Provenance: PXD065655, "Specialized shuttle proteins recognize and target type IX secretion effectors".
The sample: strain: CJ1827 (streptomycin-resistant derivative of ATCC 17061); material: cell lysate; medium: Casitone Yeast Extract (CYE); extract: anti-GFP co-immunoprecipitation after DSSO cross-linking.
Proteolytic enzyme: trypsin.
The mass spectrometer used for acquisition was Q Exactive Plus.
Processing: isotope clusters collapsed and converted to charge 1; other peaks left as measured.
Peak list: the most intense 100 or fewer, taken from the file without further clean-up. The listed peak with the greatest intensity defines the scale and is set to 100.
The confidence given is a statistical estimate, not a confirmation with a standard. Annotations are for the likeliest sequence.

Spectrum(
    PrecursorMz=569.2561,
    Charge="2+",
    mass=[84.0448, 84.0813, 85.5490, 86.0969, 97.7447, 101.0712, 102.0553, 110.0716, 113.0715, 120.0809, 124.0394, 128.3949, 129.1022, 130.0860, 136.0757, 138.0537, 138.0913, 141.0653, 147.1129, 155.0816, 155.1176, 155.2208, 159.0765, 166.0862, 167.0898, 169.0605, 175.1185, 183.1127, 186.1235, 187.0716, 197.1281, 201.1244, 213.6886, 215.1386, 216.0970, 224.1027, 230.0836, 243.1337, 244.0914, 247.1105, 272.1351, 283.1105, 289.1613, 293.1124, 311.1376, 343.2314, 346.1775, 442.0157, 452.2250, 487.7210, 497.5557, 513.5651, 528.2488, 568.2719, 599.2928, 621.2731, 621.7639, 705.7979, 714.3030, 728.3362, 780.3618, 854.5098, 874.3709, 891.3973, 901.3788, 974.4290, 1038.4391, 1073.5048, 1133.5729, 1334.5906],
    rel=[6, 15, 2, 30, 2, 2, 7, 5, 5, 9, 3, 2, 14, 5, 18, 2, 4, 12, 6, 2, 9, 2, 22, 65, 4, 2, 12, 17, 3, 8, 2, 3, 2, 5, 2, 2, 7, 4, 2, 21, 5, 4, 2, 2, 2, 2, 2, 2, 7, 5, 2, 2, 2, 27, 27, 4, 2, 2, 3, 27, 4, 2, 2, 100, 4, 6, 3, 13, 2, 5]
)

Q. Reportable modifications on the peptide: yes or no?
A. Yep: oxidation on M2.

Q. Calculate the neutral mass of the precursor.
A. The m/z less the proton mass (1.00728), all multiplied by 2, is 1136.498 Da.

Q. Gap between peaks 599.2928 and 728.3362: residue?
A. Gap 129.0434: glutamate (E), residue mass 129.0426.

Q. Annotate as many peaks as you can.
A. 84.0448: immonium E-H2O, 102.0553: immonium E, 120.0809: immonium F, 136.0757: immonium Y, 175.1185: y1, 183.1127: b2-CH4SO, 247.1105: b2, 272.1351: y2-NH3, 289.1613: y2, 346.1775: b3-CH4SO, 452.2250: y3, 599.2928: y4, 728.3362: y5, 874.3709: y6-NH3, 891.3973: y6, 974.4290: y7-CH4SO, 1038.4391: y7

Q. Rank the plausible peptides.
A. VM[Oxidation]YEFYNR
Conf.: 99%

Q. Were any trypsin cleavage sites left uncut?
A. No.

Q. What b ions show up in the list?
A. b2.

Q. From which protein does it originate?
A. SusC-like TonB-dependent receptor (Fjoh_4814, A5FAF5), residues 488 to 495.

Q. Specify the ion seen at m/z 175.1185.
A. The peak at m/z 175.1185 is assigned to y1, which represents the last residue (R), charge 1+.